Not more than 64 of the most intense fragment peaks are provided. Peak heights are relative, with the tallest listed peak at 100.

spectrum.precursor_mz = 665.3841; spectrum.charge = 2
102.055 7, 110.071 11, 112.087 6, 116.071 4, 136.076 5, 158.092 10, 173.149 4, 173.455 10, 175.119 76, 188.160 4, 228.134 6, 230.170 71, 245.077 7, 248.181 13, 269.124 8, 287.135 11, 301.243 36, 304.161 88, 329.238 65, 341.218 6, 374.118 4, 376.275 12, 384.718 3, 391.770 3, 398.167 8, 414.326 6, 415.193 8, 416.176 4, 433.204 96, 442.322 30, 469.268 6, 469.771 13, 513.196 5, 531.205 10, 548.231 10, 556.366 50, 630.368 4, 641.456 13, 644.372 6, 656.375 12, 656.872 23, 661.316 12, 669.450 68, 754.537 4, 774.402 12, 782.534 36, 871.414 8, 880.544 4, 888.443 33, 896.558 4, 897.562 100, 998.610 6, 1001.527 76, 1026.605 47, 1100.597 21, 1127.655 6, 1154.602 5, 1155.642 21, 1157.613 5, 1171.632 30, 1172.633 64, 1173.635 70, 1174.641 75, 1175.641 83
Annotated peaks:
y1: 175.119
y2: 304.161
y3: 433.204
y4: 548.231
y5: 661.316
y6: 774.402
y7: 888.443
y8: 1001.527
b1: 329.238
b2: 442.322
b3: 556.366
b4: 669.450
b5: 782.534
b6: 897.562
b7: 1026.605
b8: 1155.642
y1-NH3: 158.092
y2-NH3: 287.135
y3-H2O: 415.193
y3-NH3: 416.176
y4-NH3: 531.205
y7-NH3: 871.414
a1: 301.243
a2: 414.326
a4: 641.456
a5: 754.537
a7: 998.610
a8: 1127.655
precursor-H2O++: 656.375
precursor-NH3++: 656.872
IN internal: 228.134
DE internal: 245.077
INL internal: 341.218
DEE internal: 374.118
imm E: 102.055
imm R-NH3: 112.087
cleaved tag: 230.170
Match: (tmt)-VINLIDEER
Assignment confidence: almost certain
Mods: a TMT 6/10/11-plex tag on the N-terminus; Calculated monoisotopic mass: 1328.7503 Da; Mass error: +2.5 ppm; Intensity explained: 69%; Bond coverage: 8 of 8; Protein: Thioredoxin domain-containing protein 3 (NME8, Q8N427); Position in protein: 110-118

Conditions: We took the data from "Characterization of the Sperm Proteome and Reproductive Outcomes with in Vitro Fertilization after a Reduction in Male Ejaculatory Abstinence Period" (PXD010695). The material is from Homo sapiens. Sample conditions: material: sperm from semen; clinical group: normal. Enzymatic digestion was performed using trypsin. The fragmentation method was HCD, and the measurements were made on Orbitrap Fusion.